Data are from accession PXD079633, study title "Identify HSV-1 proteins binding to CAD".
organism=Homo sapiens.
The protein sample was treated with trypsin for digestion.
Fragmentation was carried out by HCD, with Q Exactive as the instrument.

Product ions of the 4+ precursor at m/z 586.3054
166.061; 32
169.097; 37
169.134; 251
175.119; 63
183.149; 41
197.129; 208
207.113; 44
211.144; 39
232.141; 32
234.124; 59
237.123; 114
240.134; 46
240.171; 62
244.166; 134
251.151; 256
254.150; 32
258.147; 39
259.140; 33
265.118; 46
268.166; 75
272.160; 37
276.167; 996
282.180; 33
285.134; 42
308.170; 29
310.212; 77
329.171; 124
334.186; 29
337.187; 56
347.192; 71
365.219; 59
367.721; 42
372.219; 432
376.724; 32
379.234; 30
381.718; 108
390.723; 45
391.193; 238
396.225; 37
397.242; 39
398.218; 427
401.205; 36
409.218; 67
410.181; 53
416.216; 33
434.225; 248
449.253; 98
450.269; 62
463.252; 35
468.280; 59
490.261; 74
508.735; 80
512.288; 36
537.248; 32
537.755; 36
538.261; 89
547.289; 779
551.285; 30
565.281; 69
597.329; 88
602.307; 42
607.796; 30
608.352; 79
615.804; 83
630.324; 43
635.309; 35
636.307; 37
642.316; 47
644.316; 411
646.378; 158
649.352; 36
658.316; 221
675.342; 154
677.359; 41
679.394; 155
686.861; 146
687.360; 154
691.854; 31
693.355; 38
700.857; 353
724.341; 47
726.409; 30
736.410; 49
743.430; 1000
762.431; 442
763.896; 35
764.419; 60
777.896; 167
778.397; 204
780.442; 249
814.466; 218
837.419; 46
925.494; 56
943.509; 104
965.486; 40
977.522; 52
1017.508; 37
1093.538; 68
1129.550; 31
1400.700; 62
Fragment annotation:
- y1, 175.12
- y2, 276.17
- y3, 391.19
- y4, 490.26
- y5, 547.29
- y6, 675.34
- b2, 272.16
- b3, 409.22
- b4, 538.26
- b5, 724.34
- b6, 837.42
- b7, 965.49
- b8, 1093.54
- b9(2+), 615.80
- b10(2+), 644.32
- b11, 1400.70
- b11(2+), 700.86
- b13(2+), 777.90
- y2-NH3, 259.14
- y4-NH3(2+), 237.12
- y6-NH3, 658.32
- y6-H2O(2+), 329.17
- b2-H2O, 254.15
- b10-H2O(2+), 635.31
- b11-H2O(2+), 691.85
- a2, 244.17
- int. GIP, 268.17
- int. HGI, 308.17
- int. PGLQ, 396.23
- b13(2+) iso1, 778.40
Top hit: [+57.0215]-TLHEWLQQHGIPGLQGVDTR
Confidence: 0.50
Also possible: TLH[+57.0215]EWLQQHGIPGLQGVDTR - 0.15
The doubt is over which residue is modified.
Measured neutral mass: 2341.192 Da